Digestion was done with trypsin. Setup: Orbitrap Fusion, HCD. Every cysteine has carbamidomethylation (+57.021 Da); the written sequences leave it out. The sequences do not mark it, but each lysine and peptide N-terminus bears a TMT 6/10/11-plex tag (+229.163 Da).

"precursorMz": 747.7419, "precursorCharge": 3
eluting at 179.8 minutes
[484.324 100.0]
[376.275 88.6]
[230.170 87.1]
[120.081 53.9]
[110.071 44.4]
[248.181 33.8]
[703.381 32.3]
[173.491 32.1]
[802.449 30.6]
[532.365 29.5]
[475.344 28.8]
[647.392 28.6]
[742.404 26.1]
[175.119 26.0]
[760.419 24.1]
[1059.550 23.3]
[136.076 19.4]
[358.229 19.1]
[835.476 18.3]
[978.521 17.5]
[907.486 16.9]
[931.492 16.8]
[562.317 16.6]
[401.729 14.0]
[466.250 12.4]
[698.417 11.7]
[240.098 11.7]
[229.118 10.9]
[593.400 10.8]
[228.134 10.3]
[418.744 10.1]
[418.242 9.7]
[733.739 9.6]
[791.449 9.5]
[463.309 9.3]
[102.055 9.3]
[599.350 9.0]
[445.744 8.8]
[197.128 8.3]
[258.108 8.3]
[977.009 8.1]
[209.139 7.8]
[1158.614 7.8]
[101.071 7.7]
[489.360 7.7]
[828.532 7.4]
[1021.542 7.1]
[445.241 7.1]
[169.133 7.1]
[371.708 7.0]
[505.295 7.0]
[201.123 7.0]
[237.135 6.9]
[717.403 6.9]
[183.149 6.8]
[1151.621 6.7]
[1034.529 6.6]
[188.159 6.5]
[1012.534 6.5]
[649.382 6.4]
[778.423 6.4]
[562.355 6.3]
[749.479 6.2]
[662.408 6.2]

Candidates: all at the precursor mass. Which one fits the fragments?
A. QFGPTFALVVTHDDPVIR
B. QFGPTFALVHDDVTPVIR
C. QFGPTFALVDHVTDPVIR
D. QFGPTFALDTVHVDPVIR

Choice D (QFGPTFALDTVHVDPVIR). b and y ions matched: 9 for A, 8 for B, 9 for C and 12 for D.

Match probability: 99%
Ions assigned: 101.07 immonium Q | 110.07 immonium H | 120.08 immonium F | 175.12 y1 | 230.17 tag ion | 358.23 b1 | 418.24 y7++ | 418.74 y7++ 13C | 484.32 y4 | 505.30 b2 | 562.32 b3 | 599.35 y5 | 698.42 y6 | 742.40 b5-H2O | 760.42 b5 | 835.48 y7 | 907.49 b6 | 978.52 b7